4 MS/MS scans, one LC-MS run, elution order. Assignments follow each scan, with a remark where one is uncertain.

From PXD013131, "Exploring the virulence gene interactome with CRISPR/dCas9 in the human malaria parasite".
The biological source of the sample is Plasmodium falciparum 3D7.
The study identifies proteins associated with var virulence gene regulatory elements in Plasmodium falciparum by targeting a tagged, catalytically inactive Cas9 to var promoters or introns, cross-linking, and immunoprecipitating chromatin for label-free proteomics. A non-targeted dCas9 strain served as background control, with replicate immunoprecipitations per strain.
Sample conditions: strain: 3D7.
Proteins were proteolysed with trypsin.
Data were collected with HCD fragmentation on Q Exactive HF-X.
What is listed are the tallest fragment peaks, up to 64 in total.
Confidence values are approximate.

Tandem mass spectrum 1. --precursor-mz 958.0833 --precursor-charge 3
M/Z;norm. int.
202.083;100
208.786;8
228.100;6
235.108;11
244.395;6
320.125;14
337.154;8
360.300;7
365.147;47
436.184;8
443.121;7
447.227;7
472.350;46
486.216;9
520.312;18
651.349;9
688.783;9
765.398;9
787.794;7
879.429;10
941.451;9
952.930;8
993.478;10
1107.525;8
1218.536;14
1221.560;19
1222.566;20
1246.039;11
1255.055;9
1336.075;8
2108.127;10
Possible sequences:
1. SNYATDNSNNNNNNLNNNNNMSGTKK selected as M+1: 90%
Peak annotations: b2 202.08, b3 365.15, y11 isotope 1222.57, y11 1221.56, y5 520.31, y22++ 1218.54, int(YA) 235.11, y8 879.43, y9 993.48, y7 765.40, y6 651.35, y10 1107.53, b4 436.18, a3 337.15, y17++ 952.93

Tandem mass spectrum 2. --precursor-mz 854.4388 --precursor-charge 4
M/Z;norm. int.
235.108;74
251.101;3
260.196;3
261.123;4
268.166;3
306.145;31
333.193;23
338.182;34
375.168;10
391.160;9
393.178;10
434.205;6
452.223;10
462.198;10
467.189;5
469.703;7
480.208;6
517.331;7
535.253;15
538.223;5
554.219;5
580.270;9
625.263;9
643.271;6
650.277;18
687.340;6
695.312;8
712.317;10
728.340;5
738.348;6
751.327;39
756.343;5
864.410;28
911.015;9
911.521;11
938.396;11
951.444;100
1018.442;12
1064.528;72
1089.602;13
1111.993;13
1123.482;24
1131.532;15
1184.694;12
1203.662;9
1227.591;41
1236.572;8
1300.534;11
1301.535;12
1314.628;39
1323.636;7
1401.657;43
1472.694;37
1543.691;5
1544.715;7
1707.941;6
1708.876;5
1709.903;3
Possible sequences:
1. HTNVQDNEAGGITQQIGATFFPKDVLDKEIK selected as M+1: 90%
Peak annotations: b11 1123.48, y19++ 1089.60, y10 1184.69, y16++ isotope 911.52, b8 938.40, b4 452.22, y16++ 911.02, b12 1236.57, b6 695.31, b8++ 469.70, y4 517.33, y15 1707.94, y2 260.20

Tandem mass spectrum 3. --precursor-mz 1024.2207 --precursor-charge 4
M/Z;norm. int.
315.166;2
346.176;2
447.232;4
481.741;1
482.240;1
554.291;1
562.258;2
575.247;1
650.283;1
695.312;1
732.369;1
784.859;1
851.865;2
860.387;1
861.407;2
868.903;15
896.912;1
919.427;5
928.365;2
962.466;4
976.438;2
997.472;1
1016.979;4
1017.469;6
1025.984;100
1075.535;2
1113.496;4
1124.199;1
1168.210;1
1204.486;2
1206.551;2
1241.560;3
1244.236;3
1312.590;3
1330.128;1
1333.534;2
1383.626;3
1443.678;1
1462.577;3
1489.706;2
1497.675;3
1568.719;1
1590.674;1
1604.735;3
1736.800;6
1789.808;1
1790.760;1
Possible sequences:
1. YSLNNMEENINILKNEGDLVAQ(+0.98)KEEFEYDENMEK: 45%
2. YSLNNMEENINILKN(+0.98)EGDLVAQKEEFEYDENMEK: 25%
3. YSLNNMEENIN(+0.98)ILKNEGDLVAQKEEFEYDENMEK: 10%
Localization is not certain.
Peak annotations under the best match: y11 1462.58, y31+++ 1244.24, y9 1204.49, b3-H2O 346.18, y10 1333.53, y7 928.37, y29+++ 1168.21, y24++ 1443.68, y5 650.28, y12 1590.67, y22++ 1330.13, b5-NH3 575.25, y14 1790.76

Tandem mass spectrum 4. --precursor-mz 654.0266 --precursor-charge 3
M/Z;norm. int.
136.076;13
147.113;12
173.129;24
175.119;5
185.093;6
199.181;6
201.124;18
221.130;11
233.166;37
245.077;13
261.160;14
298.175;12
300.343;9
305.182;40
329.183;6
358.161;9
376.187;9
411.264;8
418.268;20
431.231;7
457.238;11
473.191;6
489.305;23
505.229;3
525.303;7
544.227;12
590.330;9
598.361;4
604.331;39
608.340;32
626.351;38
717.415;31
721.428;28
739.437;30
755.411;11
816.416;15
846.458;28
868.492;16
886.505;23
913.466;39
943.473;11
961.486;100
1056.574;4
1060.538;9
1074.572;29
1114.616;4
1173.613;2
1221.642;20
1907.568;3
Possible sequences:
1. EKAP(+15.99)AIIFIDELDAIGTK: 70%
Peak annotations: y9 961.49, y3 305.18, y6 604.33, b6 626.35, int(IF-CO) 233.17, b6-H2O 608.34, y7 717.42, b7 739.44, y10 1074.57, y8 846.46, b7-H2O 721.43, b8 886.51, y5 489.31, y4 418.27, y11 1221.64, y4-NH3++ 201.12, b8-H2O 868.49, int(IF) 261.16, int(DE) 245.08, y1 147.11, int(P(+15.99)AI) 298.18, y9-H2O 943.47, int(FID) 376.19, int(IDE) 358.16, int(P(+15.99)AII) 411.26, b3 329.18, int(AP(+15.99)) 185.09, int(DELD) 473.19, b10 1114.62, a6 598.36, int(FIDE) 505.23